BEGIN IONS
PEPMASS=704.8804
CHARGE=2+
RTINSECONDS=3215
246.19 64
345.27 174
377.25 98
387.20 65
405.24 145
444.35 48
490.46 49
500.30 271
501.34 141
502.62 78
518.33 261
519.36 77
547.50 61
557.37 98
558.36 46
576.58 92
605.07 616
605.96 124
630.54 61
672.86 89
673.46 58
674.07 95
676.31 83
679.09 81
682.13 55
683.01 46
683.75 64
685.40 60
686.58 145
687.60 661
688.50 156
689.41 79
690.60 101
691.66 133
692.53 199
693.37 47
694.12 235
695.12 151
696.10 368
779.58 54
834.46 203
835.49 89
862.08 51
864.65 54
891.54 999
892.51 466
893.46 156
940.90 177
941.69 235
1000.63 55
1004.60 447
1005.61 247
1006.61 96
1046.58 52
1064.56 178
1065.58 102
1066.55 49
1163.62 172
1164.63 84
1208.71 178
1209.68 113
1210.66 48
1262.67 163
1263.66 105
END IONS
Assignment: TVGFIGGM[Oxidation]EGVVVK
Conf.: firm, 99%
PTMs: oxidation on M8; Monoisotopic mass: 1407.7432 Da; Mass error: +2.2 ppm; Bonds covered: 11 of 13; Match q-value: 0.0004
Peak annotations: y2 (246.19) | y3 (345.27) | y4 (444.35) | y5 (501.34) | y6 (630.54) | y8 (834.46) | y9 (891.54) | y10 (1004.60) | y11(2+) (576.58) | y12 (1208.71) | y12(2+) (605.07) | b4 (405.24) | b5 (518.33) | b8 (779.58) | b11 (1064.56) | b12 (1163.62) | b13 (1262.67) | b4-18 (387.20) | b5-18 (500.30) | b6-18 (557.37) | b11-18 (1046.58) | a4 (377.25) | a5 (490.46) | a6 (547.50) | p-18(2+) (696.10) | b5 13C (519.36) | y8 13C (835.49) | y9 13C (892.51) | y10 13C (1005.61) | b11 13C (1065.58) | b12 13C (1164.63) | y12 13C (1209.68) | b13 13C (1263.66)

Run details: The study covers Streptococcus agalactiae FSL S3-026 and Streptococcus dysgalactiae subsp. equisimilis SK1249. The study examines how the multidomain architecture of the Streptococcus dysgalactiae phage endolysin PlySK1249 (amidase, LysM binding and CHAP endopeptidase domains) contributes to lysis and how host cell wall proteases cleave it. LC-MS/MS was used for three purposes: peptidoglycan digests from the full enzyme and truncated constructs, gel bands of proteolysed endolysin, and size-exclusion fractions of a cell wall protein extract, to identify the proteases. Protease used: trypsin. Fragment masses are of low resolution, good to about 0.5 m/z.